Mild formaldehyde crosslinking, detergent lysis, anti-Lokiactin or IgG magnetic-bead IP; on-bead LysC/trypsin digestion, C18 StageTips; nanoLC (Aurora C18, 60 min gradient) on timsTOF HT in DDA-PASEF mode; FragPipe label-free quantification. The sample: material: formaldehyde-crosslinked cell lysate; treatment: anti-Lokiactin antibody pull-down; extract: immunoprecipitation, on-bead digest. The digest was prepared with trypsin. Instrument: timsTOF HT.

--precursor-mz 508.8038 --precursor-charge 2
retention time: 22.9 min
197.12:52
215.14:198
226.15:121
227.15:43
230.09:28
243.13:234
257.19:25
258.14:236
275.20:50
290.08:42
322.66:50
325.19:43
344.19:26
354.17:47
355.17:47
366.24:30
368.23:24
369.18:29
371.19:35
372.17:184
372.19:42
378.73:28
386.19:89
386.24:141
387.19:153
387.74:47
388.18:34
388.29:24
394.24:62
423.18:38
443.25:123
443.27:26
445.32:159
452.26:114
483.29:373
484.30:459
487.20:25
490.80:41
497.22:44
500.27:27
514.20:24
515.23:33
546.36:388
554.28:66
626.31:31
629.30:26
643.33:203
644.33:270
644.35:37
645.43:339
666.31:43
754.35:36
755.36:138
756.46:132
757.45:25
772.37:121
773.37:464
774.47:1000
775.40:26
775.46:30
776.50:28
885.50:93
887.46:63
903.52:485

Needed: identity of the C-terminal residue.
Lysine, written K.

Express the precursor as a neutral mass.
1015.593 Da, found by subtracting 1.00728 from the m/z and multiplying the difference by 2.

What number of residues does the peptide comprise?
Residues: 9.

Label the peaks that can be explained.
a2	215.14
b2	243.13
internal VTG	258.14
y2	275.20
b3-H2O	354.17
b3	372.17
y7-H2O++	378.73
internal EVTG	387.19
y7++	387.74
y3	388.29
y8-H2O++	443.25
y4	445.32
y8++	452.26
y5	546.36
b5-H2O	554.28
b6	629.30
y6	645.43
y7-H2O	756.46
y7-NH3	757.45
y7	774.47
y8-H2O	885.50
y8	903.52

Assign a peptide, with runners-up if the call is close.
{"LEEVTGLKK": "99%"}

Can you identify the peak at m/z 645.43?
Peak m/z 645.43 -> y6: the last 6 residues (VTGLKK), charge 1+.